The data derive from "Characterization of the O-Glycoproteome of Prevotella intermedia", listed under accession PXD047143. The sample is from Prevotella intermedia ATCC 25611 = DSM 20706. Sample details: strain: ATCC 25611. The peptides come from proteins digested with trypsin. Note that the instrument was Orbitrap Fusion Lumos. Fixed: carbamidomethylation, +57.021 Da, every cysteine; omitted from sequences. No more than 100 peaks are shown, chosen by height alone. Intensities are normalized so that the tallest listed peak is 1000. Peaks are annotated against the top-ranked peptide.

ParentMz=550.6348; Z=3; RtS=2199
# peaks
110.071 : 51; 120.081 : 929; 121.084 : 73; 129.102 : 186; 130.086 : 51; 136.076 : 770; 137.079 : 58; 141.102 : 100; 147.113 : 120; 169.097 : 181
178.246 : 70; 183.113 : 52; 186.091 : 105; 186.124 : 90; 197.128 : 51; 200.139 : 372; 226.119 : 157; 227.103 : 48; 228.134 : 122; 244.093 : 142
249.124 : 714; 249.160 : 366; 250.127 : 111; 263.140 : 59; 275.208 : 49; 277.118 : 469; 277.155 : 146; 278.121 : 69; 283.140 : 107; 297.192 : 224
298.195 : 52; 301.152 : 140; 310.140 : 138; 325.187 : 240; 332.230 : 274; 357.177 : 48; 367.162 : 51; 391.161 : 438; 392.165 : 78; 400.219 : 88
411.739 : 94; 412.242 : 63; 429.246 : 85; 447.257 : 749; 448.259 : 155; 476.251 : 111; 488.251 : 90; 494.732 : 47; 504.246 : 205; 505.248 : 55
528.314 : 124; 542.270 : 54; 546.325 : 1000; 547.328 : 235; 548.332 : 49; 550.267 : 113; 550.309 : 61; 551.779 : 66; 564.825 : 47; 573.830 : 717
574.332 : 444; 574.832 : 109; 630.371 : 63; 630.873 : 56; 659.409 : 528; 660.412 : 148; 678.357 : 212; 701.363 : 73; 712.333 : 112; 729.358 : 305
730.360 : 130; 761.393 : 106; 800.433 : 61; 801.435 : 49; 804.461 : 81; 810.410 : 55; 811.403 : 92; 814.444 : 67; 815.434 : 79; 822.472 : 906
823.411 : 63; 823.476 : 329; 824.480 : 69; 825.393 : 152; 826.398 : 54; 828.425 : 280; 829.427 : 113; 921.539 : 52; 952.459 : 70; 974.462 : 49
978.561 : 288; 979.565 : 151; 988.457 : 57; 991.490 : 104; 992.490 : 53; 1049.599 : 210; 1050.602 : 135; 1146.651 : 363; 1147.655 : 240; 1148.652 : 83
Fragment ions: y1 +K = 147.113, y2 +K = 275.208, y3 +G = 332.230, y4 +N(+0.98) = 447.257, y5 +V = 546.325, y6 +I = 659.409, y7 +Y = 822.472, y7++ = 411.739, y8 +V = 921.539, y9 +G = 978.561, y10 +A = 1049.599, y11 +P = 1146.651, y11++ = 573.830, y12++ +L = 630.371, b2 +FE = 277.118, b3 +N = 391.161, b4 +L = 504.246, b7 +PAG = 729.358, b8 +V = 828.425, b9 +Y = 991.490, y1-H2O = 129.102, y1-NH3 = 130.086, y4-H2O = 429.246, b7-NH3 = 712.333, b8-H2O = 810.410, b8-NH3 = 811.403, b9-NH3 = 974.462, a2 = 249.124, a4 = 476.251, a7 = 701.363, a8 = 800.433, int PA-CO = 141.102, int PA = 169.097, int GK = 186.124, int NL-CO = 200.139, int PAG = 226.119, int NL = 228.134, int EN = 244.093, int YI-CO = 249.160, int VY = 263.140, int YI = 277.155, int N(+0.98)GK = 301.152, int NLP = 325.187, int ENL = 357.177, int VN(+0.98)GK = 400.219, int PAGVY = 488.251, immonium F = 120.081, immonium Y = 136.076, immonium F isotope = 121.084, immonium Y isotope = 137.079, a2 isotope = 250.127, b2 isotope = 278.121, b3 isotope = 392.165, y7++ isotope = 412.242, y4 isotope = 448.259, b4 isotope = 505.248, y5 isotope = 547.328, y5 2nd isotope = 548.332, y11++ isotope = 574.332, y11++ 2nd isotope = 574.832, y12++ isotope = 630.873, y6 isotope = 660.412, b7 isotope = 730.360, a8 isotope = 801.435, y7 isotope = 823.476, y7 2nd isotope = 824.480, b8 isotope = 829.427, y9 isotope = 979.565, b9 isotope = 992.490, y10 isotope = 1050.602, y11 isotope = 1147.655, y11 2nd isotope = 1148.652
Call: FENLPAGVYIVN(+0.98)GKK (99%)
PTMs: deamidation on N12; Formula: C77H120N18O22; Monoisotopic mass: 1648.8825 Da; Share of listed intensity explained: 87%; Bonds covered: 13 of 14; Residues the ladder does not order: F1-E2